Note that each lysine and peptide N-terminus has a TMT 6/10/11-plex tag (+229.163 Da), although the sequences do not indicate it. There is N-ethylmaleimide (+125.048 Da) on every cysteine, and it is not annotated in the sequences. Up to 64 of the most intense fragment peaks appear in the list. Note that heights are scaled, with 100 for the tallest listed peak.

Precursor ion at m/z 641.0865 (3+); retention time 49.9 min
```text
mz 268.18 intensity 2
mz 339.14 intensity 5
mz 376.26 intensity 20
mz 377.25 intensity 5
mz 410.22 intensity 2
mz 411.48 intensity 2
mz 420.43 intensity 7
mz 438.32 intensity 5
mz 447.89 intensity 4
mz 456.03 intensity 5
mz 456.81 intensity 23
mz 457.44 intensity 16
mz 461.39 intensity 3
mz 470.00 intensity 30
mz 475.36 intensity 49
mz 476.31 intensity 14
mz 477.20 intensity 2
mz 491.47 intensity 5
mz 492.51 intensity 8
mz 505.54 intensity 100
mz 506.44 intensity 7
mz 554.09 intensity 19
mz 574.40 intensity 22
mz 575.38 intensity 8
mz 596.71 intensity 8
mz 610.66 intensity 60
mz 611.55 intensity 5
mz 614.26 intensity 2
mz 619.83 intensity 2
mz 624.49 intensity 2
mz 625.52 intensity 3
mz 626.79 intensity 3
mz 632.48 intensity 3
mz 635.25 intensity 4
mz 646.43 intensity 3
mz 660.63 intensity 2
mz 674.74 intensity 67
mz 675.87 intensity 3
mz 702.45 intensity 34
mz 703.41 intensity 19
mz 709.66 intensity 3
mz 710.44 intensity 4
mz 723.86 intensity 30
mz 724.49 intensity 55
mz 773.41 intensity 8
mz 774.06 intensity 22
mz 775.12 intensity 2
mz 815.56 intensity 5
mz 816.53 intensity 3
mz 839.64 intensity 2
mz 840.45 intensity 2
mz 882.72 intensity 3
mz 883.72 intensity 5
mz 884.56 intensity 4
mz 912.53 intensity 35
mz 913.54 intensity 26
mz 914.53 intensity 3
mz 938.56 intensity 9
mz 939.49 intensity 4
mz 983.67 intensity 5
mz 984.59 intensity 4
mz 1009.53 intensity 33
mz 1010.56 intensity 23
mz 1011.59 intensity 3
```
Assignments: 376.26 is y1, 475.36 is y2, 574.40 is y3, 702.45 is y5, 815.56 is y6, 912.53 is y7, 456.81 is y7^2, 983.67 is y8, 839.64 is b6, 938.56 is b7, 470.00 is b7^2, 1009.53 is b8, 505.54 is b8^2, 554.09 is b9^2, 610.66 is b10^2, 674.74 is b12^2, 723.86 is b13^2, 377.25 is y1 M+1, 476.31 is y2 M+1, 575.38 is y3 M+1, 703.41 is y5 M+1, 816.53 is y6 M+1, 913.54 is y7 M+1, 939.49 is b7 M+1, 984.59 is y8 M+1, 1010.56 is b8 M+1
Best match: RGPVVTVAPLGAVVK 99%
Molecular formula: C83[13C]8H159N21[15N]2O21; Precursor mass error: +4.5 ppm; Bonds covered: 8 of 14; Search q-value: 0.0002; From protein: Peroxisomal leader peptide-processing protease (Tysnd1, Q9DBA6); Residues: 202-216; Organism: Mus musculus

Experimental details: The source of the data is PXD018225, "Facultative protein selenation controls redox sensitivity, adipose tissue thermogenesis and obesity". Material from Mus musculus was analysed. The digest was prepared with trypsin. Instrument used: LTQ Orbitrap Velos. Fragmentation used: CID. Fragment m/z values are accurate only to about 0.5.